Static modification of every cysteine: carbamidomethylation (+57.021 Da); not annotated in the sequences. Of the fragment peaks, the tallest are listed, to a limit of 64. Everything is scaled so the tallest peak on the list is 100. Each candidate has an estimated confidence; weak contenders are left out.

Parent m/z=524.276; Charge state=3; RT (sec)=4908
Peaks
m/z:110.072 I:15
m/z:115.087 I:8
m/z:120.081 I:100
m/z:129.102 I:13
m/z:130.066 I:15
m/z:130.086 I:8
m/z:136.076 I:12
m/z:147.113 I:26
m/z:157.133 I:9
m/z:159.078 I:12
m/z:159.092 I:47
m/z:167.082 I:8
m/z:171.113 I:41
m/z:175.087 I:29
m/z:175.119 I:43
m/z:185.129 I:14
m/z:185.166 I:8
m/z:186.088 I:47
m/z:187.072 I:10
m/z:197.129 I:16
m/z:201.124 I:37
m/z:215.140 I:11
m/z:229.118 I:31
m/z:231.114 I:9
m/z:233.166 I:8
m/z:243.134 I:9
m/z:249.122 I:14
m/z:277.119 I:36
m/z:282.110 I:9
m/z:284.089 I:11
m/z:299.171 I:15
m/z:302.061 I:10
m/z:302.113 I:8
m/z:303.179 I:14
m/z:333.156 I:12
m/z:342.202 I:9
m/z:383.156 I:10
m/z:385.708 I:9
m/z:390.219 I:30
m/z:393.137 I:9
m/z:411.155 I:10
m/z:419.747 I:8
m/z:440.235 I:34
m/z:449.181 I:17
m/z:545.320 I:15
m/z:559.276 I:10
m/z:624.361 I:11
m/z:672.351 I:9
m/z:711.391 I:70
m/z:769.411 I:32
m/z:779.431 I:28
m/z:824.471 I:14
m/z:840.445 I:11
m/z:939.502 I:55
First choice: IGQFWDLSALHQR
Estimated confidence: firm, 99%
Elemental formula: C72H107N21O19 | Theoretical neutral mass: 1569.8052 Da | Share of listed intensity explained: 58% | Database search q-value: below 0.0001 | Protein match: Transcriptional regulator, ArsR family (Pden_4812, A1BBH9) | Species: Paracoccus denitrificans | Precursor neutral mass: 1569.806 Da
Peaks accounted for: 110.07 (immonium H) | 120.08 (immonium F) | 157.13 (int AL-CO) | 159.08 (int SA) | 159.09 (immonium W) | 171.11 (b2+) | 175.12 (y1+) | 185.13 (int AL) | 186.09 (int GQ) | 201.12 (int LS) | 229.12 (int DL) | 299.17 (b3+) | 302.11 (int WD) | 303.18 (y2+) | 333.16 (int GQF) | 440.24 (y3+) | 449.18 (int FWD) | 624.36 (y5+) | 711.39 (y6+) | 824.47 (y7+) | 939.50 (y8+)

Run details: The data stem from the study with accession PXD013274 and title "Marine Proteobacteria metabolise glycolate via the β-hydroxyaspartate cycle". Sample species: Paracoccus denitrificans PD1222. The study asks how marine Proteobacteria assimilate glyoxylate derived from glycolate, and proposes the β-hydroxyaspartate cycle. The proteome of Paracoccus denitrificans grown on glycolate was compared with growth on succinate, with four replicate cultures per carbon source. Peptides were generated by digestion with trypsin. Instrument | Q Exactive.